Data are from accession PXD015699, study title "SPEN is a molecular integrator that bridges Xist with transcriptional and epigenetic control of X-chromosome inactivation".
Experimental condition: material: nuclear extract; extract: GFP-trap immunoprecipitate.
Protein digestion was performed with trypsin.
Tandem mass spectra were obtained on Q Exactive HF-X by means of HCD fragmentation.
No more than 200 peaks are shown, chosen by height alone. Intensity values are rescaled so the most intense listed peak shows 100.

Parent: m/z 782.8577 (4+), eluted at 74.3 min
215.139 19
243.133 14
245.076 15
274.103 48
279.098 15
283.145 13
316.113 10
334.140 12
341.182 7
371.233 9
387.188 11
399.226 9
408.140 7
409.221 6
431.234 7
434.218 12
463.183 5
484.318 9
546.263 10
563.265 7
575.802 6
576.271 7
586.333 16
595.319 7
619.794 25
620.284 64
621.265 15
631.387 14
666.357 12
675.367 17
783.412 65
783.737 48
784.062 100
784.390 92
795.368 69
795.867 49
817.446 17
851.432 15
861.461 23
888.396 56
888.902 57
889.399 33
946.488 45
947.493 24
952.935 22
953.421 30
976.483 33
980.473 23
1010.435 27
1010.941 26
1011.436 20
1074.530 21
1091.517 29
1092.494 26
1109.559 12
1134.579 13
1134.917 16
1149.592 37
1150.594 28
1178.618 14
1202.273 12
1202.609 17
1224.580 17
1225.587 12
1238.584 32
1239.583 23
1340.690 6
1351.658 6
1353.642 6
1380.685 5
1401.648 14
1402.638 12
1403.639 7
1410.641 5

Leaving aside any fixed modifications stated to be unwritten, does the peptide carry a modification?
The answer is no.

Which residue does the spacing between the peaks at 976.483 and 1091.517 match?
Peak-to-peak difference 115.034; matches aspartate (D), residue mass 115.027.

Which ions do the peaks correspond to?
* 215.14 = int(EL-CO)
* 243.13 = int(EL)
* 245.08 = int(DE)
* 274.10 = int(GES)
* 279.10 = int(YD)
* 316.11 = int(DAE)
* 334.14 = int(FDA)
* 371.23 = b3
* 408.14 = int(EYD)
* 409.22 = b7^2+
* 431.23 = y7^2+
* 434.22 = y3
* 463.18 = int(FDAE)
* 484.32 = b4
* 546.26 = y9^2+
* 563.27 = y4
* 619.79 = y10^2+
* 620.28 = y5
* 631.39 = b5
* 795.37 = y13^2+
* 795.87 = y13^2+ M+1
* 817.45 = b7
* 861.46 = y7
* 888.40 = y15^2+
* 888.90 = y15^2+ M+1
* 889.40 = y15^2+ M+2
* 946.49 = b8
* 947.49 = b8 M+1
* 952.94 = y16^2+
* 976.48 = y8
* 1010.44 = y17^2+
* 1010.94 = y17^2+ M+1
* 1011.44 = y17^2+ M+2
* 1091.52 = y9
* 1109.56 = b9
* 1224.58 = b10
* 1225.59 = b10 M+1
* 1238.58 = y10
* 1239.58 = y10 M+1
* 1353.64 = b11
* 1401.65 = y11
* 1410.64 = b12

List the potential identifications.
LKELFDAEYDEGESTYFDDLKGEMQR - firm

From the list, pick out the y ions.
y3, y4, y5, y7, y8, y9, y10, y11, y13, y15, y16 and y17.